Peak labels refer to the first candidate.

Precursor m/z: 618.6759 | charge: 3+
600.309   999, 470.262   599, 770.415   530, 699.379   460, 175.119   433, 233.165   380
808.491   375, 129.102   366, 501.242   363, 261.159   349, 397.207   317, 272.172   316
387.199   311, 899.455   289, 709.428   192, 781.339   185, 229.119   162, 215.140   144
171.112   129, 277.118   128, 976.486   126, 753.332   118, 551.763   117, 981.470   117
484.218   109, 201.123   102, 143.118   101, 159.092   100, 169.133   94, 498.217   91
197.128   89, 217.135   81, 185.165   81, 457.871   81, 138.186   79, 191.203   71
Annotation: 175.119 y1 +R, 387.199 y3 +PD, 501.242 y4 +N, 600.309 y5 +V, 699.379 y6 +V, 770.415 y7 +A, 899.455 y8 +E, 709.428 b7, 808.491 b8 +V, 484.218 y4-NH3, 197.128 b4-NH3^2, 143.118 VA-CO internal, 171.112 VA internal, 201.123 EV-CO internal, 229.119 EV internal, 277.118 FE internal, 397.207 PVAE internal
Sequence: IAKPVAEVFEAVVNPDR
Est. probability: 99%
Not ruled out: n/a
Chemical formula: C84H136N22O25; Precursor error: +0.6 ppm; Share of listed intensity explained: 59%; Cleavages seen: 9 of 16; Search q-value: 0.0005; Protein match: Activator of Hsp90 ATPase 1 family protein (Pden_4519, A1BAN9); Observed mass: 1853.006 Da

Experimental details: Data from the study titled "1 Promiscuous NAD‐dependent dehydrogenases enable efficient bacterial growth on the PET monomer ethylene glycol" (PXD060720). Sample source (organism): Paracoccus denitrificans SD1. Sample conditions: material: cells. enzyme=trypsin. Fragmentation: HCD; instrument: Orbitrap Exploris 480.